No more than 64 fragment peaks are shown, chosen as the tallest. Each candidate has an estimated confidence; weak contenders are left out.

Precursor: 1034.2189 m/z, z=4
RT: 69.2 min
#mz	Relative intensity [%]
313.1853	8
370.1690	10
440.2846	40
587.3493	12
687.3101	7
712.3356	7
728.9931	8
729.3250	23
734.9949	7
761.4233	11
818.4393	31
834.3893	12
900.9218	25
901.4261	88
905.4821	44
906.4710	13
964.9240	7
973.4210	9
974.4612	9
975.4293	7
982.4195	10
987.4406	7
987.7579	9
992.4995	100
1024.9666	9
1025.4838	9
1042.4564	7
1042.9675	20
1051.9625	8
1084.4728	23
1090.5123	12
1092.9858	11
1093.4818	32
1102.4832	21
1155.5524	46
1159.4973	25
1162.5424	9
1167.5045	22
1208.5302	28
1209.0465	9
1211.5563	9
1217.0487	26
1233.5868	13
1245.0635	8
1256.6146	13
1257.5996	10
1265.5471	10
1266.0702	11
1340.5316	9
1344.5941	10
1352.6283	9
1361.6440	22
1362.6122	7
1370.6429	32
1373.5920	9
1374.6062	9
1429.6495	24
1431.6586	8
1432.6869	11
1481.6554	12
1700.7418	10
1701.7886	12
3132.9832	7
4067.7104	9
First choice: QKPATETSMNTASHSLC[Carbamidomethyl]EQTMVNSENTYSSGSSFPVPK with an M+1 precursor - medium, 65% or QKPATETSMNTASHSLC[Carbamidomethyl]EQTMVN[Deamidated]SENTYSSGSSFPVPK - very low, 15%
Taxon: Homo sapiens
Assigned peaks for the first candidate: {"y4": 440.2846, "y5": 587.3493, "b20³⁺": 734.9949, "y7": 761.4233, "y8": 818.4393, "b16-NH3²⁺": 834.3893, "y9": 905.4821, "b9": 974.4612, "b18²⁺": 987.4406, "y10": 992.4995, "b19-H2O²⁺": 1042.4564, "b19-NH3²⁺": 1042.9675, "b20-H2O²⁺": 1092.9858, "b20-NH3²⁺": 1093.4818, "y11": 1155.5524, "b21²⁺": 1167.5045, "b22-NH3²⁺": 1208.5302, "b22²⁺": 1217.0487, "y12": 1256.6146, "b23-NH3²⁺": 1265.5471, "y13-H2O": 1352.6283, "y13": 1370.6429, "b25-NH3²⁺": 1373.5920}

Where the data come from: Organism: Homo sapiens. Proteolysis: trypsin. Fragmentation was done with HCD.